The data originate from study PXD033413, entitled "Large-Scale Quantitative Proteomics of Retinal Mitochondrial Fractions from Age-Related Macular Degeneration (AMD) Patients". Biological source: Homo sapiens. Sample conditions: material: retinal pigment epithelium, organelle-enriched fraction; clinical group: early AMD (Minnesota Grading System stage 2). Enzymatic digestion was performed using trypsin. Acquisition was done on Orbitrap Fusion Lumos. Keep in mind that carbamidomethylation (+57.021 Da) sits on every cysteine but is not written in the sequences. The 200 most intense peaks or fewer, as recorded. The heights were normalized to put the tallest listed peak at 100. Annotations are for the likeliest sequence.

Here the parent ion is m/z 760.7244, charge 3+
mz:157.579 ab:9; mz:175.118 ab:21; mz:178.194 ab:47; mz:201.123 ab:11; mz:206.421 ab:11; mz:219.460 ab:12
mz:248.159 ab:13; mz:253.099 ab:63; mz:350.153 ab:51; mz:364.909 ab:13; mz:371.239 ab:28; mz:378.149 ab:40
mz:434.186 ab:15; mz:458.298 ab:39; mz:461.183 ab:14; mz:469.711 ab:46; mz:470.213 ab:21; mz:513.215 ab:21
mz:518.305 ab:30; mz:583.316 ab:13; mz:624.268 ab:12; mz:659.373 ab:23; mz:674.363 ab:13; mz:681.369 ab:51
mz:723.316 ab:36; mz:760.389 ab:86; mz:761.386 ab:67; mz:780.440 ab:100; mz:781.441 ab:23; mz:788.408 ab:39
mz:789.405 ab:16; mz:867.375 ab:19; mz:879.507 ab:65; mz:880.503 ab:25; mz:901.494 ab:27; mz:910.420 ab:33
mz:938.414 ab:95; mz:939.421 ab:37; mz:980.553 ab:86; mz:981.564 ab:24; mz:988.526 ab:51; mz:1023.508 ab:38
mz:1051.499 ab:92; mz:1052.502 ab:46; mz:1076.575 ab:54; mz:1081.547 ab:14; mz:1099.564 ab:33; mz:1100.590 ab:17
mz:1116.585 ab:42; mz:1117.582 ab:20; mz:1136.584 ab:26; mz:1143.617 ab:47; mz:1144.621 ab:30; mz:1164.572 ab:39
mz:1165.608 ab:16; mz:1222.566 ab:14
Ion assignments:
  248.159 y2
  458.298 y4
  659.373 y6
  788.408 y7
  901.494 y8
  988.526 y9
  1116.585 y10
  867.375 b7
  434.186 b7^2
  938.414 b8
  469.711 b8^2
  1051.499 b9
  1164.572 b10
  1099.564 y10-NH3
  910.420 a8
  1136.584 a10
  470.213 b8^2 M+1
  789.405 y7 M+1
  939.421 b8 M+1
  1052.502 b9 M+1
  1117.582 y10 M+1
ID: RTTSFCNALIQSLESNPLTK
Match probability: 0.99
Monoisotopic mass: 2279.1580 Da
Error: -2.9 ppm
Matched intensity: 39%
Bonds covered: 10 of 19
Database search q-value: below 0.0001
Order not fixed by the main ion series: R1-N7, S15-N16, P17-L18, T19-K20